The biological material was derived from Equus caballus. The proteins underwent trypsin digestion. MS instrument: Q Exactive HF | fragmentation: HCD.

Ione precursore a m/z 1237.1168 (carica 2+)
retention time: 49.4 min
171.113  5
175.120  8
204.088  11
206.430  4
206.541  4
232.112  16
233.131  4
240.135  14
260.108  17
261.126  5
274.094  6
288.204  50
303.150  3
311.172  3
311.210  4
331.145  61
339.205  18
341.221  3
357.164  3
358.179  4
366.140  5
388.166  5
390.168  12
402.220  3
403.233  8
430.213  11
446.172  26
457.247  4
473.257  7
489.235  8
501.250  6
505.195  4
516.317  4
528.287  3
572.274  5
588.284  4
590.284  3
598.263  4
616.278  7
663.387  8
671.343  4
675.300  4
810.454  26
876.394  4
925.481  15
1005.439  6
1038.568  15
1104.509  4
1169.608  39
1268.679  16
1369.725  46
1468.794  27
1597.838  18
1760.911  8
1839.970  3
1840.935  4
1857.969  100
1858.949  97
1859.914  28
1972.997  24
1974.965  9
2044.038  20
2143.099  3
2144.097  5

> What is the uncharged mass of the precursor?
Computed: 2472.219 Da. Method: (m/z − 1.00728) × 2.

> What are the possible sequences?
GIC[+57.0215]VADPYEVTVMLDFFIDLR
Reliability: 0.99

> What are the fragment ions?
175.120 y1, 288.204 y2, 403.233 y3, 516.317 y4, 663.387 y5, 810.454 y6, 925.481 y7, 1038.568 y8, 1169.608 y9, 1268.679 y10, 1369.725 y11, 1468.794 y12, 1597.838 y13, 1760.911 y14, 1857.969 y15, 1972.997 y16, 2143.099 y18, 171.113 b2, 331.145 b3, 430.213 b4, 501.250 b5, 616.278 b6, 876.394 b8, 1005.439 b9, 1104.509 b10, 1840.935 y15-NH3, 598.263 b6-H2O, 303.150 a3, 402.220 a4, 473.257 a5, 588.284 a6, 232.112 int(C[+57.0215]V-CO), 233.131 int(PY-CO), 260.108 int(C[+57.0215]V), 261.126 int(PY), 390.168 int(PYE), 446.172 int(C[+57.0215]VAD), 489.235 int(PYEV), 505.195 int(DPYE), 590.284 int(PYEVT), 2144.097 y18 M+1

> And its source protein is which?
Complement C3 (C3, A0A9L0RG95), residues 887 to 907.

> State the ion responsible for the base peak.
Ion: y15. m/z: 1857.969. Corresponds to the last 15 residues (PYEVTVMLDFFIDLR), charge 1+.

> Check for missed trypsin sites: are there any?
No.

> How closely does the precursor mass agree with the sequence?
m/z (calc) = 1237.1107; error = +4.9 ppm.